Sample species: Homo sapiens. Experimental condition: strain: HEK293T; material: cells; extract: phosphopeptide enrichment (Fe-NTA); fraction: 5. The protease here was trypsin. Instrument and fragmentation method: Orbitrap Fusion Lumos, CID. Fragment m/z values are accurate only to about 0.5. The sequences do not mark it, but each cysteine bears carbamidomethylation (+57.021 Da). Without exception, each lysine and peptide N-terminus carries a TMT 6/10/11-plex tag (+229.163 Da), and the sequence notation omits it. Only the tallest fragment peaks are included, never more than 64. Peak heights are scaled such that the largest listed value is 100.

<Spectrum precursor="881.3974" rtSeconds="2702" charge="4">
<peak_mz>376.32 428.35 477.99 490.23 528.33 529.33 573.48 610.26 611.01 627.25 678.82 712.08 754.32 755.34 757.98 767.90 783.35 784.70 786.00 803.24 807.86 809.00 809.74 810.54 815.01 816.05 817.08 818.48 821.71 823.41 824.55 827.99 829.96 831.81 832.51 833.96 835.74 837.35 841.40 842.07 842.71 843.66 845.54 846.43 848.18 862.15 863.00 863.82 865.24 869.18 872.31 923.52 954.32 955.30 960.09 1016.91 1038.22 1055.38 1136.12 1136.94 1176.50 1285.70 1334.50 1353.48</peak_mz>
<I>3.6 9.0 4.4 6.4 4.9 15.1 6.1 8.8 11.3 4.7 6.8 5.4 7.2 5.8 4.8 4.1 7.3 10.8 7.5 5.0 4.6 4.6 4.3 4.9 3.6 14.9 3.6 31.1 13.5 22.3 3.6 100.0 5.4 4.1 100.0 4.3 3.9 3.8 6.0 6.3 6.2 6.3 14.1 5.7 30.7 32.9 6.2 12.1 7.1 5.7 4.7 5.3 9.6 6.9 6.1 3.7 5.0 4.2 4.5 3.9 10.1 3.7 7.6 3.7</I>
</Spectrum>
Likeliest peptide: VAEPGAEATS[Phospho]S[Phospho]TGEESGSEHPPAVPMHNK as its M+1 isotope (prob. 25%); or VAEPGAEATSSTGEES[Phospho]GS[Phospho]EHPPAVPMHNK as its M+1 isotope (prob. 15%); or VAEPGAEATSS[Phospho]T[Phospho]GEESGSEHPPAVPMHNK as its M+1 isotope (prob. 10%); or VAEPGAEATS[Phospho]ST[Phospho]GEESGSEHPPAVPMHNK as its M+1 isotope (prob. 10%)
Measured neutral mass: 3521.560 Da (M+1 peak)
Peaks accounted for (first sequence): 376.32 (y1) | 490.23 (y2) | 627.25 (y3) | 428.35 (y5^2) | 823.41 (y20^3) | 529.33 (b3) | 754.32 (b6) | 1055.38 (b9) | 837.35 (y5-18) | 954.32 (y6 or b8)